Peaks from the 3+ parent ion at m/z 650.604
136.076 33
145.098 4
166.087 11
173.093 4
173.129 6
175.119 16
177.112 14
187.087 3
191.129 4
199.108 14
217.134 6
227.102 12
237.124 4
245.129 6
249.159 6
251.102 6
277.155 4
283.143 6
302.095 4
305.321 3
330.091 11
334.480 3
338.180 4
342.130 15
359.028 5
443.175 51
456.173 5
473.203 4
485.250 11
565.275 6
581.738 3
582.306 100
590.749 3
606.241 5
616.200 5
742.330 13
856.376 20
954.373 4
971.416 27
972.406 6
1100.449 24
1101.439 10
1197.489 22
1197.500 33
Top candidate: C(+39.99)WLYFPEDNC(+57.02)PFYR, 75%; or something else, 25%
Precursor neutral mass: 1948.790 Da
Peak assignments: 136.08 (imm Y), 175.12 (y1+), 199.11 (PE-CO internal), 217.13 (FP-CO internal), 227.10 (PE internal), 245.13 (FP internal), 249.16 (LY-CO internal), 277.16 (LY internal), 283.14 (y4-NH3++), 302.10 (a2+), 330.09 (b2+), 338.18 (y2+), 342.13 (PED internal), 443.18 (b3+), 456.17 (PEDN internal), 485.25 (y3+), 565.28 (y4-NH3+), 582.31 (y4+), 590.75 (y9-NH3++), 606.24 (b4+), 616.20 (PEDNC(+57.02) internal), 742.33 (y5+), 856.38 (y6+), 954.37 (y7-NH3+), 971.42 (y7+), 1100.45 (y8+), 1197.50 (y9+)

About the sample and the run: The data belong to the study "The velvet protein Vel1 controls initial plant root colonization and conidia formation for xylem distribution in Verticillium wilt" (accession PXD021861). Species: Verticillium dahliae JR2. Proteins were cut into peptides with trypsin. MS/MS acquired on Q Exactive HF. Fragment m/z values are singly charged equivalents where a charge could be assigned, and as recorded otherwise.